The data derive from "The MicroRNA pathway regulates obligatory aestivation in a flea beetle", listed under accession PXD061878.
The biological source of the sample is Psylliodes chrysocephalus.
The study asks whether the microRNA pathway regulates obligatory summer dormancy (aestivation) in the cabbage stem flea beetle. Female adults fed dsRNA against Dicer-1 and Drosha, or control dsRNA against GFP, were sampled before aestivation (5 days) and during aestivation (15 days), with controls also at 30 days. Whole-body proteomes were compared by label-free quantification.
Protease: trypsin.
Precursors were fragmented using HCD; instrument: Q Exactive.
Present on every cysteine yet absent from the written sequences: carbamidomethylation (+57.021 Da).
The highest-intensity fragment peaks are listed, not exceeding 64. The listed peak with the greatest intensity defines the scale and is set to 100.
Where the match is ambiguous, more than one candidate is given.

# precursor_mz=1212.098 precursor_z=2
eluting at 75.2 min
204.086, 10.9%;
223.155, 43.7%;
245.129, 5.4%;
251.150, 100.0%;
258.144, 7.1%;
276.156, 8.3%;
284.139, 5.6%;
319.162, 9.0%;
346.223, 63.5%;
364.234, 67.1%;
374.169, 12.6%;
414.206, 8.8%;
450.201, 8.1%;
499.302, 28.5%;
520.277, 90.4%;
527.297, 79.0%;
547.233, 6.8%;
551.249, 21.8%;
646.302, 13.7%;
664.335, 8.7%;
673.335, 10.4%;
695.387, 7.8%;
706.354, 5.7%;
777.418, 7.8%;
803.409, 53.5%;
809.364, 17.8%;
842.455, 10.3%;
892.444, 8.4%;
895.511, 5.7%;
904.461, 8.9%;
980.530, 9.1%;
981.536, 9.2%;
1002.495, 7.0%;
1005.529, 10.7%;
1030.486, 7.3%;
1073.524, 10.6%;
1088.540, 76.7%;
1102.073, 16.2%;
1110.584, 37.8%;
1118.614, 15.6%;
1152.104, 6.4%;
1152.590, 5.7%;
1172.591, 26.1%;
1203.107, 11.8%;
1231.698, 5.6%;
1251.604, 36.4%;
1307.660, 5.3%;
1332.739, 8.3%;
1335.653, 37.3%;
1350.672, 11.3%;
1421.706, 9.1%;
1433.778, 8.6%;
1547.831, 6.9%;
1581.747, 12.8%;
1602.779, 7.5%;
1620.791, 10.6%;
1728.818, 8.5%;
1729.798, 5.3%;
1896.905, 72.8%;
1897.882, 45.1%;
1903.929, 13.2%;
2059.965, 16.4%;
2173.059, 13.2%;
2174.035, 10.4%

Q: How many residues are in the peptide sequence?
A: 20 amino acid residues.

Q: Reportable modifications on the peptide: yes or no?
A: Modifications to report: none.

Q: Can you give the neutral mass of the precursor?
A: Mass (neutral) 2422.181 Da, computed as (m/z − 1.00728) × 2.

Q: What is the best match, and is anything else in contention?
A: HLLYPAFCAVYPSTPWPFEK (confidence 99%)

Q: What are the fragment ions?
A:
276.156 y2 +EK
520.277 y4 +PF
706.354 y5 +W
803.409 y6 +P
904.461 y7 +T
1088.540 y9 +PS
1251.604 y10 +Y
1350.672 y11 +V
1421.706 y12 +A
1581.747 y13 +C
1728.818 y14 +F
1896.905 y16 +PA
2059.965 y17 +Y
1030.486 y17^2
2173.059 y18 +L
251.150 b2 +HL
364.234 b3 +L
527.297 b4 +Y
695.387 b6 +PA
842.455 b7 +F
1002.495 b8 +C
1073.524 b9 +A
1172.591 b10 +V
1335.653 b11 +Y
1620.791 b14 +PST
1903.929 b16 +PW
258.144 y2-H2O
346.223 b3-H2O
1602.779 b14-H2O
223.155 a2
499.302 a4
1307.660 a11
245.129 internal PF
284.139 internal PW
374.169 internal PFE
547.233 internal PAFCA
646.302 internal PAFCAV

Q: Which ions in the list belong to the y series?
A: y2, y4, y5, y6, y7, y9, y10, y11, y12, y13, y14, y16, y17 and y18.